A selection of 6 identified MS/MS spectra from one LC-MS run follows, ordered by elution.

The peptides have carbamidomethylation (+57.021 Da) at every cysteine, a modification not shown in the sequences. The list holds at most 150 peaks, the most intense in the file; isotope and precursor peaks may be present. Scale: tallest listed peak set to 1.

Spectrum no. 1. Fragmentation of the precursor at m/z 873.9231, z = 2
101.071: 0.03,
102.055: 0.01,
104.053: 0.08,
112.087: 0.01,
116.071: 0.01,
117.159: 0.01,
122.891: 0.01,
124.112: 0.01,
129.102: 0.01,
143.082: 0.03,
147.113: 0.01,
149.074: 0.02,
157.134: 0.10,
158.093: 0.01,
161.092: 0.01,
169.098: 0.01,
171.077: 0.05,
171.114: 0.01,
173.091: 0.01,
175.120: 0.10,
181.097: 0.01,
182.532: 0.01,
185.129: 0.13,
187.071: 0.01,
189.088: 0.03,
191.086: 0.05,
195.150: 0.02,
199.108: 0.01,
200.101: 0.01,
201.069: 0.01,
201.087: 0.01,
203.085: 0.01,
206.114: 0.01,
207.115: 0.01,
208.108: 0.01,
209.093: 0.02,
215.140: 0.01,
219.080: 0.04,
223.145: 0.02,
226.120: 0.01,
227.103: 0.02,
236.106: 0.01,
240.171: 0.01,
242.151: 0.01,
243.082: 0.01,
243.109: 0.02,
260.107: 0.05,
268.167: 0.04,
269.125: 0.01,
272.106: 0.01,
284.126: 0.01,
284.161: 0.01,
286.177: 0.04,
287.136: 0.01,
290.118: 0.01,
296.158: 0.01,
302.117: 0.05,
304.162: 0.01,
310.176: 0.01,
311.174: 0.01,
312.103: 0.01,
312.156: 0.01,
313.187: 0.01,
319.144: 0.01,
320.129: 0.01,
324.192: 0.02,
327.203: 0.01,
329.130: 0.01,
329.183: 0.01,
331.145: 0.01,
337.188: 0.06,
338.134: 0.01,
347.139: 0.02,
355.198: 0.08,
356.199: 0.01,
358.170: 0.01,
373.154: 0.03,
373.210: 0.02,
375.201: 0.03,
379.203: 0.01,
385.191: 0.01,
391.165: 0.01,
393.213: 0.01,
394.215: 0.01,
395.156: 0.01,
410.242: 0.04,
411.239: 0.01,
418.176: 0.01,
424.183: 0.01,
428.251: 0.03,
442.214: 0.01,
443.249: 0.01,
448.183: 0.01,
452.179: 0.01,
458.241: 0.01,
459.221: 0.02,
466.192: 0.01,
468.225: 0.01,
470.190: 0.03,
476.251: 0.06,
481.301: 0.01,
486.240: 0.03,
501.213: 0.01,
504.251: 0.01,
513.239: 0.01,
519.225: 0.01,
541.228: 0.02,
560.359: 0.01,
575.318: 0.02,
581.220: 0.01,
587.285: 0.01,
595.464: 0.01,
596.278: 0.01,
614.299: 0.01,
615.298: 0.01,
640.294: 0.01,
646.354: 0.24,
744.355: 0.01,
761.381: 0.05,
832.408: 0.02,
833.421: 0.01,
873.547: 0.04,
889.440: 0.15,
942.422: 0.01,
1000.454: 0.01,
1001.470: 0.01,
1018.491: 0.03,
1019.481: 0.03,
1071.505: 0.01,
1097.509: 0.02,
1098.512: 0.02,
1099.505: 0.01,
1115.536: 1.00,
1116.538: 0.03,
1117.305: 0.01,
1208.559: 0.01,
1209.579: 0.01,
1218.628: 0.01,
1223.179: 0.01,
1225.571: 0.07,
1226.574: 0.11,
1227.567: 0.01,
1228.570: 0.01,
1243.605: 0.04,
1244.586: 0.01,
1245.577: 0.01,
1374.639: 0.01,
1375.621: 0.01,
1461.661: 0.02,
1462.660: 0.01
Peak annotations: y1 = 175.120, y2 = 304.162, y3 = 375.201, y4 = 476.251, y5 = 575.318, y6 = 646.354, y7 = 761.381, y9 = 889.440, y10 = 1018.491, y11 = 1115.536, y12 = 1243.605, y13 = 1374.639, y14 = 1461.661, b2 = 185.129, b3 = 286.177, b4 = 373.210, b5 = 504.251, y1-NH3 = 158.093, y2-NH3 = 287.136, y3-NH3 = 358.170, y4-H2O = 458.241, y4-NH3 = 459.221, y7-NH3 = 744.355, y12-NH3 = 1226.574, b3-H2O = 268.167, b4-H2O = 355.198, b5-H2O = 486.240, b6-H2O = 614.299, a2 = 157.134, int. TS-CO = 161.092, int. TS-H2O = 171.077, int. AV = 171.114, int. TA = 173.091, int. EG = 187.071, int. TS = 189.088, int. SM-CO = 191.086, int. PE-CO = 199.108, int. SM-H2O = 201.069, int. AE = 201.087, int. PE-H2O = 209.093, int. LT = 215.140, int. SM = 219.080, int. QP = 226.120, int. PE = 227.103, int. MQ = 260.107, int. PEG = 284.126, int. TSM-H2O = 302.117, int. TSM = 320.129, int. SMQ-H2O = 329.130, int. SMQ = 347.139, int. PEGAD = 470.190, int. PEGADA = 541.228, imm(Q) = 101.071, imm(E) = 102.055, imm(M) = 104.053, imm(R-NH3) = 112.087, b4-H2O iso1 = 356.199, b6-H2O iso1 = 615.298, y11 iso1 = 1116.538, y12-NH3 iso1 = 1227.567, y12-NH3 iso2 = 1228.570, y14 iso1 = 1462.660
Candidate: ALTSMQPEGADAVTAER - 0.99
Calculated mass: 1745.8254 Da; Precursor mass error: +3.6 ppm; From protein: Arginine--tRNA ligase (argS, A0AA87TEW0); Observed mass: 1745.832 Da

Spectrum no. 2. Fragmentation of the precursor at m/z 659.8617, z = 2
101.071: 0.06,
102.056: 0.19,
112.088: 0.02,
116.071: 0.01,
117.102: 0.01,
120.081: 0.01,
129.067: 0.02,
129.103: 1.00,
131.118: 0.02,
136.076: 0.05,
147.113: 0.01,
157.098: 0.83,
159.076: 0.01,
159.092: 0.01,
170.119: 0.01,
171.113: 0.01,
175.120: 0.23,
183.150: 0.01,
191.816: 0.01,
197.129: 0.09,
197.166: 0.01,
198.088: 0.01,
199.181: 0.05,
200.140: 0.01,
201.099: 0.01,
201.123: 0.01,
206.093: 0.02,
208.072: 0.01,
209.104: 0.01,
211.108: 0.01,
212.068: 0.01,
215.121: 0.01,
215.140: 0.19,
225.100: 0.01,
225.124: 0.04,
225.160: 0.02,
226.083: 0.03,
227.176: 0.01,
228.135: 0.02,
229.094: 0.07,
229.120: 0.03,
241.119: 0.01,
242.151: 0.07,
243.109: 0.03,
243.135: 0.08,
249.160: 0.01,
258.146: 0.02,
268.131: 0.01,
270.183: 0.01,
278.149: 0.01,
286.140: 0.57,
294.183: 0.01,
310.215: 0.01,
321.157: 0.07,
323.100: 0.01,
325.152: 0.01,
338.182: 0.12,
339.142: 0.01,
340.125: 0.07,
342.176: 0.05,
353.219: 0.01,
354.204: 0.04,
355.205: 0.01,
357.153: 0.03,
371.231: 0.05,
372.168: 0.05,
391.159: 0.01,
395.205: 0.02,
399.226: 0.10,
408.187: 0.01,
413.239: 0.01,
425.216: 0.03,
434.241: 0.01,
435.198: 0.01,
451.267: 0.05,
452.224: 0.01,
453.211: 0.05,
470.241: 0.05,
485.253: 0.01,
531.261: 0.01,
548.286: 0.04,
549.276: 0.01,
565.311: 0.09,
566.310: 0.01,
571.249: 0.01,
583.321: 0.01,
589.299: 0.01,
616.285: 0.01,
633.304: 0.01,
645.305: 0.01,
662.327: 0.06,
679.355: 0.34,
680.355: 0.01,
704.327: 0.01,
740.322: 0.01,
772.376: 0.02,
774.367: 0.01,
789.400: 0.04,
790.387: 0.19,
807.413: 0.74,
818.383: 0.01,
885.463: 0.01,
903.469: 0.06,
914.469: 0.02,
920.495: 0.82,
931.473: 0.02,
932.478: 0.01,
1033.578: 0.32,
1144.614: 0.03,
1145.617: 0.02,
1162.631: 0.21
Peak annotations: y1 = 175.120, y2 = 338.182, y3 = 451.267, y4 = 565.311, y5 = 679.355, y6 = 807.413, y7 = 920.495, y8 = 1033.578, y9 = 1162.631, b2 = 157.098, b3 = 286.140, b4 = 399.226, y2-NH3 = 321.157, y3-NH3 = 434.241, y4-NH3 = 548.286, y5-NH3 = 662.327, y6-NH3 = 790.387, y7-NH3 = 903.469, b3-H2O = 268.131, a2 = 129.103, a3 = 258.146, a4 = 371.231, int. II-CO = 199.181, int. NL-CO = 200.140, int. NN-CO = 201.099, int. VE-CO = 201.123, int. VE-H2O = 211.108, int. EI-CO = 215.140, int. EI-H2O = 225.124, int. II = 227.176, int. NL = 228.135, int. NN = 229.094, int. VE = 229.120, int. IQ = 242.151, int. QN = 243.109, int. EI = 243.135, int. NNL = 342.176, int. QNN = 357.153, int. IQNN = 470.241, imm(Q) = 101.071, imm(E) = 102.056, imm(R-NH3) = 112.088, imm(Y) = 136.076, y4 iso1 = 566.310, y5 iso1 = 680.355
Candidate: GVEIIQNNLYR - 0.99
Calculated mass: 1317.7041 Da; Precursor mass error: +3.6 ppm; From protein: Guanylate cyclase domain-containing protein (HMPREF9195_01985, A0AA87TE43); Observed mass: 1317.709 Da
Likely co-fragmented peptide: AHYIPDQIQPIDADEVR [z=3] - b2 = 209.104, b3 = 372.168, b4 = 485.253, y5 = 589.299, y6 = 704.327

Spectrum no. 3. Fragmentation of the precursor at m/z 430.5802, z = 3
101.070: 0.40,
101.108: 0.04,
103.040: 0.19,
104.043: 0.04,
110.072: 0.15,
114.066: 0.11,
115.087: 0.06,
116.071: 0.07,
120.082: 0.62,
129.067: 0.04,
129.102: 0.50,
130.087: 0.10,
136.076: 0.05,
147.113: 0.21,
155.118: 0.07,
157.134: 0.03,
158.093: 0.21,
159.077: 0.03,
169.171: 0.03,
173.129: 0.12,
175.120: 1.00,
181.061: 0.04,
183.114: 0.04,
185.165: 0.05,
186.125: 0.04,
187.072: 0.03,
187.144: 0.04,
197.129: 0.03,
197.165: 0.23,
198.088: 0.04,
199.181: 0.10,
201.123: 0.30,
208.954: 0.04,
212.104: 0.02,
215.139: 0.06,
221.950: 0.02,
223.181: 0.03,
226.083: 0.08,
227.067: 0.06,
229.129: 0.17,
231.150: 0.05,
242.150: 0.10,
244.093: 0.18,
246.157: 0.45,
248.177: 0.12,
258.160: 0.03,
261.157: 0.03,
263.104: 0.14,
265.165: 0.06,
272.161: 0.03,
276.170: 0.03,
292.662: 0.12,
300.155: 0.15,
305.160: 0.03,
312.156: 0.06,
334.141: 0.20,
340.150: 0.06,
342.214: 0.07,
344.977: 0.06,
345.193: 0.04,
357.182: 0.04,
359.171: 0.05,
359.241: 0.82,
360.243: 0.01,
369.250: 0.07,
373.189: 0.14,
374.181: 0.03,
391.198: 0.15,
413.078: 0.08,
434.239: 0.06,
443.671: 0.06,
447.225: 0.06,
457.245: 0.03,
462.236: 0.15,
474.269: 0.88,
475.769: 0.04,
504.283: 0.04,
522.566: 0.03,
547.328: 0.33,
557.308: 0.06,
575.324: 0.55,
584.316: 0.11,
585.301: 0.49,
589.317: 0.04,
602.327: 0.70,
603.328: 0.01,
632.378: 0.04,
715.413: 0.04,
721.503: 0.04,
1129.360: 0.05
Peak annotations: y1 = 175.120, y2 = 246.157, y3 = 359.241, y4 = 474.269, y5 = 602.327, y6 = 715.413, b2 = 276.170, b3 = 391.198, b4 = 462.236, b5 = 575.324, y1-NH3 = 158.093, y2-NH3 = 229.129, y3-NH3 = 342.214, y4-NH3 = 457.245, y5-H2O = 584.316, y5-NH3 = 585.301, y5-H2O^2 = 292.662, b2-H2O = 258.160, b3-H2O = 373.189, b5-H2O = 557.308, a1 = 101.108, a2 = 248.177, a4 = 434.239, a5 = 547.328, int. DA-CO = 159.077, int. DA = 187.072, int. IQ = 242.150, int. QD = 244.093, int. FD = 263.104, int. DAL = 300.155, int. FDA = 334.141, int. FDAL = 447.225, imm(Q) = 101.070, imm(F) = 120.082, y3 iso1 = 360.243, y5 iso1 = 603.328
Candidate: KFDALIQDIAR - 0.99
Calculated mass: 1288.7139 Da; Precursor mass error: +3.7 ppm; From protein: PDZ domain-containing protein (HMPREF9195_01421, A0AA87TGD0); Observed mass: 1288.719 Da

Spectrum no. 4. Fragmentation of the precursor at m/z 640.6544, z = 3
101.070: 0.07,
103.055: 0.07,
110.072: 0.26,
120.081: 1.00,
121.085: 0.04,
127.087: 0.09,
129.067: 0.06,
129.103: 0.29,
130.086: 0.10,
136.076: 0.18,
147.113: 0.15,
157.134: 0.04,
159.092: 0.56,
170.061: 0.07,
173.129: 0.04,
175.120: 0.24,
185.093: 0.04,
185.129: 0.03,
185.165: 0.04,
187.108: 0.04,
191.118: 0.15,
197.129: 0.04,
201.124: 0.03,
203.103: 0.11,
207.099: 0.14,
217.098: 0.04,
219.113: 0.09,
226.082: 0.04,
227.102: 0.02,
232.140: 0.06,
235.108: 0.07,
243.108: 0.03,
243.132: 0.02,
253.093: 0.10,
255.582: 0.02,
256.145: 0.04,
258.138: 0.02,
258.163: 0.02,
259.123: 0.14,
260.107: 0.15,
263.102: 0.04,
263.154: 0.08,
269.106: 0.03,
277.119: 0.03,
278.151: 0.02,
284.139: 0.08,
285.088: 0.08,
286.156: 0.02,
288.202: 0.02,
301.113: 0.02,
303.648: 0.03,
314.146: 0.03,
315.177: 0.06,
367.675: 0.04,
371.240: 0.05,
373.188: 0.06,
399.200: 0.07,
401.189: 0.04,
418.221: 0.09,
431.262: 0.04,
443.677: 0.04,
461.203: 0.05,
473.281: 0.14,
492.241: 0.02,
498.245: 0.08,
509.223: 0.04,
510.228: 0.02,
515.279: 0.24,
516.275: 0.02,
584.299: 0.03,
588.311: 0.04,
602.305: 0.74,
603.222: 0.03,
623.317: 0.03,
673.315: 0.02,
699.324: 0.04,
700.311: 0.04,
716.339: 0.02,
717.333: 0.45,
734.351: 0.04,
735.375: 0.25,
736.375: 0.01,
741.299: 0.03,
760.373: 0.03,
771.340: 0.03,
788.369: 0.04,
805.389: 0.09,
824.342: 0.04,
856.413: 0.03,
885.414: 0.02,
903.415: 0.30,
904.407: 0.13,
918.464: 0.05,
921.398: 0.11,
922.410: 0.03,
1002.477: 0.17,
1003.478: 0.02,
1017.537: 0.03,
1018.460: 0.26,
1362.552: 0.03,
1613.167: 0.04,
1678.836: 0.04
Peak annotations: y1 = 175.120, y2 = 232.140, y3 = 418.221, y4 = 515.279, y4^2 = 258.138, y5 = 602.305, y6 = 717.333, y7 = 903.415, y8 = 1002.477, b4 = 492.241, b5^2 = 303.648, b6 = 734.351, b6^2 = 367.675, b7 = 805.389, b8 = 918.464, b9 = 1017.537, y3-NH3 = 401.189, y4-NH3 = 498.245, y5-H2O = 584.299, y6-H2O = 699.324, y6-NH3 = 700.311, y7-H2O = 885.414, b6-H2O = 716.339, b7-NH3 = 788.369, int. AL-CO = 157.134, int. SP = 185.093, int. AL = 185.129, int. NQ = 243.108, int. PW-CO = 256.145, int. VW-CO = 258.163, int. FE = 277.119, int. PW = 284.139, int. VW = 286.156, int. NQA = 314.146, imm(Q) = 101.070, imm(F) = 120.081, imm(W) = 159.092, imm(F) iso1 = 121.085, y8 iso1 = 1003.478
Candidate: SKFENQALVWDSPWGR - 0.95
Calculated mass: 1918.9326 Da; Precursor mass error: +4.6 ppm; From protein: Cysteine--tRNA ligase (cysS, A0AA87TGE6); Observed mass: 1918.941 Da

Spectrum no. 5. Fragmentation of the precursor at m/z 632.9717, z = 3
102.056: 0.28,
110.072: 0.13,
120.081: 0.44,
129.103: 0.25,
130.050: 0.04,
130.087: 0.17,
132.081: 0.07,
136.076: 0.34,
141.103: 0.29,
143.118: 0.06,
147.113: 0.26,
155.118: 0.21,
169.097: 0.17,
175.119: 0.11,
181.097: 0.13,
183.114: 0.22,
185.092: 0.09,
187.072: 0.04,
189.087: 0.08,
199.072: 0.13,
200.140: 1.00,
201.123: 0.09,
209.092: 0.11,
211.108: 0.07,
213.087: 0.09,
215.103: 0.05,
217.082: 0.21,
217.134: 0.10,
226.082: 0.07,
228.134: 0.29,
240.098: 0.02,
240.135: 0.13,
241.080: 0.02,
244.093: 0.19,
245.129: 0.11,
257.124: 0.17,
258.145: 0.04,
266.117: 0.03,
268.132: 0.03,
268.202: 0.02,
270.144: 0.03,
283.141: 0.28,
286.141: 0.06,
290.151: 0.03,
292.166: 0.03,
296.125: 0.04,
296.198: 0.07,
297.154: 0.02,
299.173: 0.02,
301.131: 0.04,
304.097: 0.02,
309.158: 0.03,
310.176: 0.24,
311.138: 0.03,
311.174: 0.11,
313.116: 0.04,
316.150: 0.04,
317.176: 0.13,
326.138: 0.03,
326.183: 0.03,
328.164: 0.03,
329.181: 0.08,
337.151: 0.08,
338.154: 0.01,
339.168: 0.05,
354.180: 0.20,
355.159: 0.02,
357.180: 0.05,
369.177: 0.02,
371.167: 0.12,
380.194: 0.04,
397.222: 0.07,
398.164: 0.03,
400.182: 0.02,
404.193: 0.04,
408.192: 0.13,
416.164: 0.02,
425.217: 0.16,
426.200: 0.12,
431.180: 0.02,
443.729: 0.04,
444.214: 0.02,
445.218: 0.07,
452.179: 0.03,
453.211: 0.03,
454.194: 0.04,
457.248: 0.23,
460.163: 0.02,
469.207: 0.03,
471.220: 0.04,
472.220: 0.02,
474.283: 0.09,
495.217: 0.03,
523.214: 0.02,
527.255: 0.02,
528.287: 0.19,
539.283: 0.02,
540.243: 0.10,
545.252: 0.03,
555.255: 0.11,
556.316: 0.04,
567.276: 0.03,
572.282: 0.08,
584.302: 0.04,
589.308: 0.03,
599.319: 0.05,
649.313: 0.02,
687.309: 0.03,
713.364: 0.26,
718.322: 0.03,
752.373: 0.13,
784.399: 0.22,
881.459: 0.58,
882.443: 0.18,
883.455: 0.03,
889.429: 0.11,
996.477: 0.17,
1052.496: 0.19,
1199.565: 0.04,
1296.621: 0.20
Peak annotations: y1 = 175.119, y3 = 474.283, y4 = 589.308, y5 = 752.373, y6 = 889.429, y6^2 = 445.218, y7 = 1052.496, y8 = 1199.565, y9 = 1296.621, y4-NH3 = 572.282, b2-H2O = 209.092, b3-H2O = 296.125, a1 = 102.056, a3 = 286.141, int. PFY = 408.192, int. PFYH = 545.252, imm(H) = 110.072, imm(F) = 120.081, imm(Y) = 136.076
Candidate: EPSSSIPFYHYDIWR - 0.99
Calculated mass: 1895.8842 Da; Precursor mass error: +4.8 ppm; From protein: Lipoprotein (HMPREF9195_00441, A0AA87TFQ0); Observed mass: 1895.893 Da
Likely co-fragmented peptide: NIADGLSEVDPANAAFYK [z=3] - y1 = 147.113, b2 = 228.134, b3 = 299.173, y2 = 310.176, y3 = 457.248, b5 = 471.220, b6 = 584.302, y5 = 599.319, y6 = 713.364, y7 = 784.399, y8 = 881.459, y9 = 996.477

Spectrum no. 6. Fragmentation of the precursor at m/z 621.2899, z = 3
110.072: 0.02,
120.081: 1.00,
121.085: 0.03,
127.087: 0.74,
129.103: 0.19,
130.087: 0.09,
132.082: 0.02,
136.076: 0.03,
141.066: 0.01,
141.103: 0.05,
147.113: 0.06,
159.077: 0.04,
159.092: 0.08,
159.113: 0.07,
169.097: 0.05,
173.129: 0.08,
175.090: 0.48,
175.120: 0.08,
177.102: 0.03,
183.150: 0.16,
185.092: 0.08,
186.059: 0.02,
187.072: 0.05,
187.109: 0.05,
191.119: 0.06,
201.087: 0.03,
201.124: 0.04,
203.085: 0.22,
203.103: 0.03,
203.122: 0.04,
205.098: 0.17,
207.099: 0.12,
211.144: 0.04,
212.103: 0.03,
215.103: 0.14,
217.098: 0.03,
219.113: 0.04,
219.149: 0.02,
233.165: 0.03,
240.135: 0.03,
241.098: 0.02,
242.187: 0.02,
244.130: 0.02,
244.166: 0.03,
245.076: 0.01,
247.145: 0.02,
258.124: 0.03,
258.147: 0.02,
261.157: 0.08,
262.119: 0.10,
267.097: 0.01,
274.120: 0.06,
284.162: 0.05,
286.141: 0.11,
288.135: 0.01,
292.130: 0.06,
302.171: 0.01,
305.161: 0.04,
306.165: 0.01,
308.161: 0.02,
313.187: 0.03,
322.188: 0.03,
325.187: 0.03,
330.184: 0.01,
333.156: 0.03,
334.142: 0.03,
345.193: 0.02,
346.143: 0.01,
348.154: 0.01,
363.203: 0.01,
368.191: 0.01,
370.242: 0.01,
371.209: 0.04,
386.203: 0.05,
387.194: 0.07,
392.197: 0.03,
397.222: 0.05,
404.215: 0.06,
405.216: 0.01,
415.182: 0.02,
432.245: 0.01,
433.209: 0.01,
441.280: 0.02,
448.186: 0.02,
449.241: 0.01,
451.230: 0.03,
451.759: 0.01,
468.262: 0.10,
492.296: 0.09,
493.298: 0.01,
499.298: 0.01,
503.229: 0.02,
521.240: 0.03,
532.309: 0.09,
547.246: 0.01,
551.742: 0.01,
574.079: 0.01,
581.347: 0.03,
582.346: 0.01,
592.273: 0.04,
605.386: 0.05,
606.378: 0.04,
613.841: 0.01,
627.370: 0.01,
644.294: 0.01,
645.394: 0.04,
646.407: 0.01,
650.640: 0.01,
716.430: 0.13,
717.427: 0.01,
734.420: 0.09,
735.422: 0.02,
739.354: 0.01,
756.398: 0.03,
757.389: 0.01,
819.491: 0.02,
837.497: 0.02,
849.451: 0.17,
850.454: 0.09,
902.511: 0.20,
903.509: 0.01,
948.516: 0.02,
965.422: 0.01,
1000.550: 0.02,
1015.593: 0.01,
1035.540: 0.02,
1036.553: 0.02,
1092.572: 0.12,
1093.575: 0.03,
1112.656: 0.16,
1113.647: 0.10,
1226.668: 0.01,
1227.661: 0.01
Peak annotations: y1 = 147.113, y2 = 261.157, y3 = 392.197, y4 = 521.240, y5 = 592.273, y6 = 739.354, b2 = 203.103, b3 = 302.171, b4 = 449.241, y1-H2O = 129.103, y1-NH3 = 130.087, y2-NH3 = 244.130, y4-H2O = 503.229, b2-H2O = 185.092, b3-H2O = 284.162, int. NFA = 333.156, int. FAE = 348.154, imm(F) = 120.081, imm(F) iso1 = 121.085
Candidate: TTVFLSDMNNFAEMNK - 0.90
Calculated mass: 1860.8386 Da; Precursor mass error: +5.0 ppm; Observed mass: 1860.848 Da
Likely co-fragmented peptide: FGSVDELGIFR [z=2] - y1 = 175.120, b2 = 205.098, b3 = 292.130, y2 = 322.188, y4 = 492.296, y6 = 734.420, y7 = 849.451, y8 = 948.516, y10 = 1092.572

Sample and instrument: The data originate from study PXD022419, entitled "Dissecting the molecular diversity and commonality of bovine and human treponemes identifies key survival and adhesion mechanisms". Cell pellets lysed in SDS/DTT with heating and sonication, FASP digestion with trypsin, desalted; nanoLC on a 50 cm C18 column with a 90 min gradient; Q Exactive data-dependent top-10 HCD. The sample: material: cell pellet. The protease here was trypsin. Instrument used: Q Exactive.